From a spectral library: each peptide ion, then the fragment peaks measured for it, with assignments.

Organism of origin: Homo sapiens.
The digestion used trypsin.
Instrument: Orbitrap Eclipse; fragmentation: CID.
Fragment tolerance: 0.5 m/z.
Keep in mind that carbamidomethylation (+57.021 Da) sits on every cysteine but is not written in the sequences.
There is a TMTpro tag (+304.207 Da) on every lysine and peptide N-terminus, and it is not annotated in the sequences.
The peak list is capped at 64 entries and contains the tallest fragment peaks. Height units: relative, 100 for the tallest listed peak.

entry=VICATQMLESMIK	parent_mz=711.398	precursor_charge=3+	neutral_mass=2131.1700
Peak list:
388.27(3.3)
450.46(3.5)
451.30(100.0) y1+
452.31(10.6) y1+ iso1
480.38(4.2)
482.29(5.3)
489.35(6.4)
546.18(4.9)
547.60(5.6)
550.68(3.0)
554.73(18.3) b7++
555.35(10.2)
563.60(3.4)
564.38(66.2) y2+
565.36(16.6) y2+ iso1
575.58(5.1)
596.49(3.1)
597.45(5.2)
598.30(5.0)
608.43(3.1)
610.33(4.7)
611.47(32.6) b8++
612.37(7.8)
613.31(3.3)
619.67(2.9)
623.58(3.8)
629.99(6.1)
662.17(5.0)
665.60(2.8)
666.64(6.3)
667.52(5.3)
675.14(3.6)
676.05(24.2) b9++
677.06(6.8)
679.48(2.8)
682.81(2.8)
693.51(11.0)
694.50(4.1)
695.45(5.9) y3+
698.94(3.8)
719.50(12.3) b10++ or y10-H2O++
720.48(3.1)
736.67(3.2)
748.51(4.8) b4+
760.69(6.9)
761.61(7.3)
776.08(79.8) b11-H2O++
776.94(17.1)
782.44(5.3) y4+
783.32(3.6)
785.05(19.6) b11++
786.10(2.9)
796.82(4.3)
808.13(3.2)
832.60(3.2)
836.61(3.2)
841.61(69.3) b12++
842.59(18.5)
849.52(3.0) b5+
854.39(3.0)
911.52(3.1) y5+
977.43(4.3) b6+
1108.60(6.1) b7+
1109.68(3.1) b7+ iso1
$$$$
Probability: 99%

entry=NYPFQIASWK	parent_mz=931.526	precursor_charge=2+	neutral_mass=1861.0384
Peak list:
419.27(26.9) b1+
451.34(38.0) y1+
554.37(23.1) a2+
582.38(44.2) b2+
637.43(24.0) y2+
720.46(11.6)
724.52(49.8) y3+
767.99(8.1)
784.58(7.9)
791.50(19.2)
795.52(53.1) y4+
815.58(8.8)
818.53(12.1)
826.48(17.5) b4+
862.90(7.9)
865.88(10.6)
869.85(11.2)
871.89(7.8)
893.83(12.7)
898.47(30.6)
903.63(17.8)
908.65(29.5) y5+
909.61(11.1) y5+ iso1
911.50(7.9)
913.55(32.0)
922.82(12.9) precursor-H2O++
954.54(30.6) b5+
968.22(7.8)
1000.64(9.2)
1001.35(15.7)
1029.31(12.7)
1036.59(13.6) y6+
1039.39(8.8)
1050.81(15.3)
1051.93(13.3)
1059.61(13.0)
1067.62(42.0) b6+
1068.73(9.1) b6+ iso1
1082.78(8.0)
1091.29(11.2)
1111.35(10.9)
1122.79(9.6)
1125.07(13.9)
1138.69(38.2) b7+
1139.70(8.8) b7+ iso1
1159.12(9.8)
1197.76(8.8) a8+
1207.70(9.6) b8-H2O+
1225.74(19.3) b8+
1243.43(11.6)
1280.78(100.0) y8+
1281.86(20.2) y8+ iso1
1393.78(24.3) b9-H2O+
1411.76(13.8) b9+
1443.82(24.9) y9+
1632.90(9.9)
1700.94(21.0)
1701.96(27.0)
1702.96(16.6)
1703.98(12.9)
1704.97(29.0)
1706.02(30.2)
1707.00(34.7)
1707.98(37.7)
$$$$
Probability: 99%

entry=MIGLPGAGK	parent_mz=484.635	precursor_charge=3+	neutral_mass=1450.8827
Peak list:
226.17(2.3) y1++
274.89(5.4)
283.15(2.3)
309.25(1.2)
321.23(1.1)
323.16(5.5)
336.29(1.8)
354.27(12.1)
355.27(3.5)
358.23(3.9)
360.32(3.1) b4++
367.25(100.0) y5++
368.36(3.0)
395.48(2.2)
408.81(3.6) b5++
416.25(1.2)
417.30(1.5)
421.40(1.1)
423.98(1.1)
435.19(1.0)
437.34(13.1) b6++
438.25(1.4)
445.26(3.2)
451.42(17.1) y1+
452.36(18.9) y7++
453.45(1.1)
457.69(1.1)
458.75(1.1)
463.67(3.4)
464.55(2.2)
465.35(2.2)
467.10(1.1)
472.09(4.5)
472.86(46.6) b7++
473.93(2.3)
475.49(2.5)
478.55(3.6)
501.11(5.9)
501.83(3.5)
507.34(2.2)
508.31(35.0) y2+
509.29(5.9) y2+ iso1
548.35(9.2)
549.34(7.6)
550.36(1.7)
564.40(1.9)
579.34(2.9) y3+
580.53(1.4) y3+ iso1
606.31(2.4) b3+
614.42(14.2)
615.40(2.6)
636.38(3.3) y4+
645.49(1.9)
659.33(1.3)
718.53(4.1)
719.38(55.7) b4+
720.41(12.5) b4+ iso1
733.41(2.5) y5+
789.44(1.3)
790.45(2.3)
873.43(1.2)
902.53(1.1)
903.53(1.9) y7+
$$$$
Probability: 99%